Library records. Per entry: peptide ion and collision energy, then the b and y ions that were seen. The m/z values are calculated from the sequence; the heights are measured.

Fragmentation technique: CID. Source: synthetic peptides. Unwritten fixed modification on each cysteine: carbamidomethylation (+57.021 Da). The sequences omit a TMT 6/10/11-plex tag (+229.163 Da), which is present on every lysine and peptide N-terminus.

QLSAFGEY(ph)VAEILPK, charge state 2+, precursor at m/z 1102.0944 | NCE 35
358.229 7 b(1)
376.276 18 y(1)
471.313 9 b(2)
473.328 100 y(2)
558.345 11 b(3)
586.413 29 y(3)
629.382 15 b(4)
685.862 1 y(9)++
699.497 10 y(4)
776.450 25 b(5)
823.426 1 y(12)++
828.539 10 y(5)
833.472 5 b(6)
866.942 1 y(13)++
899.576 10 y(6)
923.484 2 y(14)++
962.514 15 b(7)
998.645 8 y(7)
1205.544 9 b(8)
1241.674 6 y(8)
1304.613 15 b(9)
1370.717 2 y(9)
1375.650 12 b(10)
1427.739 19 y(10)
1504.692 19 b(11)
1574.807 10 y(11)
1617.776 41 b(12)
1645.844 5 y(12)
1730.860 60 b(13)
1732.876 14 y(13)
1827.913 3 b(14)
1845.960 4 y(14)

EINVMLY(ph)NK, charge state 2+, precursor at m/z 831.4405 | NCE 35
359.213 4 b(1)
376.276 100 y(1)
423.720 1 y(4)++
472.297 3 b(2)
489.240 55 y(5)++
490.319 36 y(2)
538.774 4 y(6)++
586.340 23 b(3)
595.796 3 y(7)++
652.338 59 y(8)++
685.408 8 b(4)
733.348 40 y(3)
816.449 28 b(5)
846.432 7 y(4)
929.533 45 b(6)
977.473 6 y(5)
1076.541 35 y(6)
1172.562 43 b(7)
1190.584 16 y(7)
1286.605 74 b(8)
1303.668 9 y(8)

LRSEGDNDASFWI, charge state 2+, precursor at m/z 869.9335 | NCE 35
318.181 7 y(2)
343.254 3 b(1)
444.243 17 b(6)++
465.250 2 y(3)
499.355 3 b(2)
501.264 6 b(7)++
552.282 1 y(4)
558.778 82 b(8)++
586.387 2 b(3)
594.296 14 b(9)++
623.319 6 y(5)
637.812 42 b(10)++
698.810 49 y(12)++
711.347 80 b(11)++
715.430 13 b(4)
738.346 1 y(6)
772.451 5 b(5)
804.386 100 b(12)++
852.389 31 y(7)
887.478 35 b(6)
967.416 1 y(8)
1001.521 3 b(7)
1024.437 1 y(9)
1116.548 18 b(8)
1187.585 7 b(9)
1240.512 1 y(11)
1274.617 9 b(10)
1396.613 2 y(12)
1421.686 23 b(11)

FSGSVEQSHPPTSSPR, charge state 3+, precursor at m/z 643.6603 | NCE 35
272.172 2 y(2)
322.672 3 y(6)++
359.204 1 y(3)
371.198 20 y(7)++
377.239 2 b(1)
439.728 5 y(8)++
446.236 3 y(4)
464.271 2 b(2)
483.244 5 y(9)++
521.292 1 b(3)
547.283 6 y(5)
594.796 15 b(9)++
608.324 7 b(4)
611.794 6 y(11)++
707.393 11 b(5)
733.355 3 y(14)++
741.389 100 y(7)
742.373 36 b(12)++
776.871 3 y(15)++
785.889 1 b(13)++
829.405 2 b(14)++
836.435 13 b(6)
877.931 2 b(15)++
878.448 6 y(8)
964.494 12 b(7)
965.480 8 y(9)
1051.526 21 b(8)
1188.585 6 b(9)

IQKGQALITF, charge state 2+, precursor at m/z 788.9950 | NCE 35
267.134 1 y(2)
343.254 5 b(1)
471.313 2 b(2)
493.302 4 y(4)
507.329 18 b(5)++
542.848 52 b(6)++
599.390 99 b(7)++
655.932 100 b(8)++
692.398 3 y(6)
706.456 47 b(9)++
828.571 3 b(3)
885.592 1 b(4)
1013.651 3 b(5)
1084.688 3 b(6)
1106.677 2 y(8)
1197.772 4 b(7)
1234.736 4 y(9)
1310.856 2 b(8)

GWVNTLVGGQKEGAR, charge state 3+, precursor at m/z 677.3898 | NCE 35
287.192 12 b(1)
303.178 30 y(3)
432.220 6 y(4)
459.272 3 y(6)++
473.271 30 b(2)
487.783 12 y(7)++
516.293 30 y(8)++
565.828 27 y(9)++
572.339 36 b(3)
622.370 15 y(10)++
686.382 27 b(4)
729.915 30 y(12)++
779.449 36 y(13)++
787.430 48 b(5)
789.478 12 y(5)
799.975 33 b(11)++
864.496 100 b(12)++
872.489 33 y(14)++
893.007 21 b(13)++
900.514 79 b(6)
917.537 6 y(6)
928.525 76 b(14)++
974.558 12 y(7)
999.582 21 b(7)
1031.579 48 y(8)
1056.604 6 b(8)
1113.625 12 b(9)
1130.648 24 y(9)
1241.684 3 b(10)
1243.732 6 y(10)

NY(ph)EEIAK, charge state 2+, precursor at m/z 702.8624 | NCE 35
344.213 30 b(1)
345.223 22 y(4)++
376.276 100 y(1)
447.313 96 y(2)
531.260 1 y(6)++
560.397 75 y(3)
587.243 27 b(2)
689.440 51 y(4)
716.285 41 b(3)
818.482 33 y(5)
845.328 82 b(4)
958.412 93 b(5)
1029.449 93 b(6)
1061.512 30 y(6)

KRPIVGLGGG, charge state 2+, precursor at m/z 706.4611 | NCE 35
303.166 3 y(4)
360.188 5 y(5)
413.251 5 y(9)++
459.256 9 y(6)
526.871 42 b(5)++
555.382 78 b(6)++
572.340 11 y(7)
587.428 34 b(1)
611.924 100 b(7)++
640.434 80 b(8)++
668.945 70 b(9)++
669.393 95 y(8)
743.529 29 b(2)
825.494 29 y(9)
840.582 7 b(3)
953.666 5 b(4)
1052.734 11 b(5)
1109.756 7 b(6)
1222.840 4 b(7)

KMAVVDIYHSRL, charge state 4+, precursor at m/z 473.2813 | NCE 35
256.651 9 y(4)++
338.182 8 y(5)++
375.235 10 y(3)
395.257 21 b(3)++
435.232 4 y(11)+++
444.791 50 b(4)++
452.238 2 y(7)++
494.325 4 b(5)++
505.963 2 b(9)+++
512.294 22 y(4)
534.974 1 b(10)+++
551.838 100 b(6)++
586.825 2 y(10)++
587.428 1 b(1)
608.380 33 b(7)++
675.357 8 y(5)
689.912 6 b(8)++

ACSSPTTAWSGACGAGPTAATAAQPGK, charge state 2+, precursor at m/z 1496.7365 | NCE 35
433.297 3 y(2)
461.238 3 b(2)
530.350 100 y(3)
548.270 7 b(3)
635.302 24 b(4)
658.409 10 y(4)
729.446 23 y(5)
800.483 17 y(6)
833.402 13 b(6)
901.530 25 y(7)
934.450 24 b(7)
972.568 24 y(8)
1005.487 49 b(8)
1043.605 11 y(9)
1144.652 4 y(10)
1179.589 3 y(23)++
1191.567 41 b(9)
1241.705 24 y(11)
1278.599 27 b(10)
1298.727 52 y(12)
1335.620 14 b(11)
1369.764 10 y(13)
1406.657 32 b(12)
1426.785 25 y(14)
1566.688 19 b(13)
1586.816 21 y(15)
1623.709 14 b(14)
1657.853 8 y(16)
1694.746 45 b(15)
1714.874 23 y(17)
1751.768 23 b(16)
1801.906 32 y(18)
1949.868 10 b(18)
1987.986 24 y(19)

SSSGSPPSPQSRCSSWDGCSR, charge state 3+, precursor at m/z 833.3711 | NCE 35
317.202 3 b(1)
404.234 3 b(2)
479.203 91 y(4)
491.266 4 b(3)
548.288 7 b(4)
594.230 4 y(5)
635.320 34 b(5)
679.272 3 y(11)++
692.855 8 b(12)++
732.373 1 b(6)
772.870 5 b(13)++
780.309 12 y(6)
791.828 12 y(13)++
816.386 8 b(14)++
859.902 5 b(15)++
867.341 3 y(7)
883.870 4 y(15)++
916.457 16 b(8)
932.397 12 y(16)++
952.942 5 b(16)++
954.373 5 y(8)
975.913 5 y(17)++
1004.423 8 y(18)++
1010.455 100 b(17)++
1038.966 5 b(18)++
1047.939 11 y(19)++
1091.455 14 y(20)++
1114.404 5 y(9)
1118.981 5 b(19)++
1141.569 3 b(10)
1162.497 14 b(20)++
1863.786 3 y(16)

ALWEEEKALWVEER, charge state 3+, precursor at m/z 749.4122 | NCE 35
301.207 8 b(1)
304.162 24 y(2)
414.291 10 b(2)
416.222 2 y(6)++
433.204 2 y(3)
451.740 1 y(7)++
532.273 4 y(4)
600.371 6 b(3)
630.369 15 y(8)++
672.882 14 b(7)++
694.890 31 y(9)++
708.400 17 b(8)++
718.352 16 y(5)
729.413 17 b(4)
759.412 13 y(10)++
764.942 43 b(9)++
823.933 8 y(11)++
831.436 7 y(6)
857.982 18 b(10)++
858.456 34 b(5)
902.473 6 y(7)
907.516 30 b(11)++
916.973 20 y(12)++
972.038 100 b(12)++
973.515 34 y(13)++
987.498 8 b(6)
1036.559 19 b(13)++
1259.731 1 y(8)
1344.756 3 b(7)